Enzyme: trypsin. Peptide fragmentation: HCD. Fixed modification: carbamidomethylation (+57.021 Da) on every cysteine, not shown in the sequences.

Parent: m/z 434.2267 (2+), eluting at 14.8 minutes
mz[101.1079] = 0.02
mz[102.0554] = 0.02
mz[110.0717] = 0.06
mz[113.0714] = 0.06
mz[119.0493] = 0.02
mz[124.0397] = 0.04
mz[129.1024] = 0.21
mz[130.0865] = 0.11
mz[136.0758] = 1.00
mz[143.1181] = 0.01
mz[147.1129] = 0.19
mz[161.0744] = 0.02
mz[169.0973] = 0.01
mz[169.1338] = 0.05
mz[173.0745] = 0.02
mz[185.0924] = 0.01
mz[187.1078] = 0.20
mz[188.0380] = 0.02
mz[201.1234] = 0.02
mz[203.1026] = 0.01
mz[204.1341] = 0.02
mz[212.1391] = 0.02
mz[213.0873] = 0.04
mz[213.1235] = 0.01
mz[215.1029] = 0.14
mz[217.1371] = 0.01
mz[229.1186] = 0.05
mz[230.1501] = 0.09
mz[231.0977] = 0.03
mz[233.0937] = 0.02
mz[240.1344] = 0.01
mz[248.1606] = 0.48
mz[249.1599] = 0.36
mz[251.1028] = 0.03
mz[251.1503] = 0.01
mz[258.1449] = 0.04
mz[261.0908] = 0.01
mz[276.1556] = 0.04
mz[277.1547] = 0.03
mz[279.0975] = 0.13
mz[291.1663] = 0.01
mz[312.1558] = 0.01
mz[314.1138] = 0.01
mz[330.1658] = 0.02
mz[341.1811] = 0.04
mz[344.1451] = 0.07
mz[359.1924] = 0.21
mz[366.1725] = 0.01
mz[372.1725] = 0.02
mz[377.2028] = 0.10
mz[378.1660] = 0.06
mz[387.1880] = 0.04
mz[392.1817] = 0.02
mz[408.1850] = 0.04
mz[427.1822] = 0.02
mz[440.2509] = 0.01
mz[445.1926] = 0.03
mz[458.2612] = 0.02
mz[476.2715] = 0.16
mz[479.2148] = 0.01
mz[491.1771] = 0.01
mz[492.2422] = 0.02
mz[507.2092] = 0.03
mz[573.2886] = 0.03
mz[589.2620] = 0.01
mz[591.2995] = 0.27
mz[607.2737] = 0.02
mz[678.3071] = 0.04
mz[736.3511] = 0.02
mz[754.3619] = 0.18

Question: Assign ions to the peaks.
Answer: y1 (147.1129); y2 (248.1606); y3 (377.2028); y4 (476.2715); y5 (591.2995); y6 (754.3619); b2 (277.1547); b3 (392.1817); y1-H2O (129.1024); y1-NH3 (130.0865); y2-H2O (230.1501); y3-H2O (359.1924); y4-H2O (458.2612); y5-H2O (573.2886); y6-H2O (736.3511); a2 (249.1599); int DV-CO (187.1078); int VE-CO (201.1234); int ET-CO (203.1026); int ET-H2O (213.0873); int DV (215.1029); int VE (229.1186); int ET (231.0977); int YD-CO (251.1028); int YD (279.0975); int VET-H2O (312.1558); int VET (330.1658); int DVE (344.1451); int YDV (378.1660); int DVET (445.1926); int YDVE (507.2092); imm K (101.1079); imm E (102.0554); imm Y (136.0758)

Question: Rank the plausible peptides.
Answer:
  LYDVETK [0.99]

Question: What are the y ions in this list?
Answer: y1, y2, y3, y4, y5 and y6.

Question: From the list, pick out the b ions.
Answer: b2 and b3.

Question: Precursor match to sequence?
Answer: Referenced to the computed m/z of 434.2266, the error is +0.3 ppm.